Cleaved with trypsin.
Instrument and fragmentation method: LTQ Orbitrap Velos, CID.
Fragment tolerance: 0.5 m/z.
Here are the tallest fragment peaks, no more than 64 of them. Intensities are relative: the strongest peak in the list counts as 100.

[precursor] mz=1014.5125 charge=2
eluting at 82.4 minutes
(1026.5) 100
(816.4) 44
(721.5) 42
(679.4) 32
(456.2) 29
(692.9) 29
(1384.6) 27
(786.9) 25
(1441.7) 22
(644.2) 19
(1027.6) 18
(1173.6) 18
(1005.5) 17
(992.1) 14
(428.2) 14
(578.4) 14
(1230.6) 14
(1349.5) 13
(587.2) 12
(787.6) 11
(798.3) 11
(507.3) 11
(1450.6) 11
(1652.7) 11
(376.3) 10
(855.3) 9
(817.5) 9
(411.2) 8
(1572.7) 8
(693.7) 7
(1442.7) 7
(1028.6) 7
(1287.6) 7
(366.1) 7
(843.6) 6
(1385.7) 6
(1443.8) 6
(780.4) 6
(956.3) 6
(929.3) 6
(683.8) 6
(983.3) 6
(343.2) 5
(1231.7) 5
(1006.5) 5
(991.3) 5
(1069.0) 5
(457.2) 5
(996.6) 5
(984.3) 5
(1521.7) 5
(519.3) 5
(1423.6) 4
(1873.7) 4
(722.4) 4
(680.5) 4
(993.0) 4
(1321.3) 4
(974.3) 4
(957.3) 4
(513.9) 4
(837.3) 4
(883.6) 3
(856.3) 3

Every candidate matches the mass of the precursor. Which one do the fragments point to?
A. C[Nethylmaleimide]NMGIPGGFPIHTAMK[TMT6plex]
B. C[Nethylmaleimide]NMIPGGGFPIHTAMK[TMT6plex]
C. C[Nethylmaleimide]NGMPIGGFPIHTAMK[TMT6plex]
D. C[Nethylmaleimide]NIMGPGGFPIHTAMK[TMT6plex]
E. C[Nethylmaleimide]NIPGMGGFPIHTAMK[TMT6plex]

D, that is, C[Nethylmaleimide]NIMGPGGFPIHTAMK[TMT6plex].

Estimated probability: 0.99
Peak annotations:
m/z 343.2: b2
m/z 376.3: y1
m/z 428.2: a3
m/z 456.2: b3
m/z 457.2: b3+i
m/z 507.3: y2
m/z 578.4: y3
m/z 587.2: b4
m/z 644.2: b5
m/z 679.4: y4
m/z 680.5: y4+i
m/z 683.8: y11-H2O²⁺
m/z 692.9: y11²⁺
m/z 721.5: y12²⁺
m/z 780.4: b7-H2O
m/z 786.9: y13²⁺
m/z 798.3: b7
m/z 816.4: y5
m/z 817.5: y5+i
m/z 837.3: b8-H2O
m/z 843.6: y14²⁺
m/z 855.3: b8
m/z 856.3: b8+i
m/z 929.3: y6
m/z 974.3: a9
m/z 1005.5: parent-H2O²⁺
m/z 1026.5: y7
m/z 1027.6: y7+i
m/z 1173.6: y8
m/z 1230.6: y9
m/z 1231.7: y9+i
m/z 1287.6: y10
m/z 1349.5: b12
m/z 1384.6: y11
m/z 1385.7: y11+i
m/z 1423.6: y12-H2O
m/z 1441.7: y12
m/z 1442.7: y12+i
m/z 1450.6: b13
m/z 1521.7: b14
m/z 1572.7: y13
m/z 1652.7: b15